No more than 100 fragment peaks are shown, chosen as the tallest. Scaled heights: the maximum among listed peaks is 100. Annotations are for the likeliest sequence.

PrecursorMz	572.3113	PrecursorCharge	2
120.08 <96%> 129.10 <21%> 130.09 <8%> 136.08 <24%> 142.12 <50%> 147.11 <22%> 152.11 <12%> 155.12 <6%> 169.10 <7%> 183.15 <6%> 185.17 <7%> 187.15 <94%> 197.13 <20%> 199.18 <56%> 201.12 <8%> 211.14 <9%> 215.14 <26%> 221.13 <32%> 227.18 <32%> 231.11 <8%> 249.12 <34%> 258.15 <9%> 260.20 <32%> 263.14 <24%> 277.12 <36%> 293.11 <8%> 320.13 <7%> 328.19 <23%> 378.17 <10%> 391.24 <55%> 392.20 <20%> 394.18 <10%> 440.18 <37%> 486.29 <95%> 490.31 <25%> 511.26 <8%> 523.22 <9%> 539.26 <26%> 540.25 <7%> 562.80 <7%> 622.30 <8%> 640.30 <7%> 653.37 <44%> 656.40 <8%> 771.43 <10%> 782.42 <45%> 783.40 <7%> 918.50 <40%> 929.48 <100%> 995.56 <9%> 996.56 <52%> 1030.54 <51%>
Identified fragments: 120.08 (imm F); 129.10 (y(1)-18); 130.09 (y(1)-17); 136.08 (imm Y); 187.15 (a(2)); 197.13 (b(2)-18); 215.14 (b(2)); 221.13 (TF-28 internal); 231.11 (TF-18 internal); 249.12 (TF internal); 260.20 (y(2)); 263.14 (YV internal); 277.12 (FE internal); 293.11 (EY internal); 378.17 (TFE internal); 391.24 (y(3)); 394.18 (YVM internal); 440.18 (FEY internal); 490.31 (y(4)); 523.22 (EYVM internal); 539.26 (FEYV internal); 653.37 (y(5)); 782.42 (y(6)); 929.48 (y(7)); 1030.54 (y(8))
Peptide call: ITFEYVMLK
How sure: very high, 99%
Lower-ranked matches: n/a
Mods: none; Chemical formula: C55H86N10O14S; Error: +3.0 ppm; Explained intensity: 62%; Backbone bonds with an ion: 7 of 8; Taxon: Brucella abortus; Neutral mass: 1142.608 Da
Another precursor seems to contribute: ILFDGIPLEK/2 at m/z 572.84, with 227.18 (b(2)); 486.29 (y(4)); 656.40 (y(6)); 771.43 (y(7)); 918.50 (y(8))

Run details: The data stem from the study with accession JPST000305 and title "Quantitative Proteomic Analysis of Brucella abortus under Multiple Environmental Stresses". The sample material stems from Brucella abortus. Sample details: strain: 104-M; material: cells. Peptides were produced with trypsin as the protease. The instrument in this experiment was Q Exactive.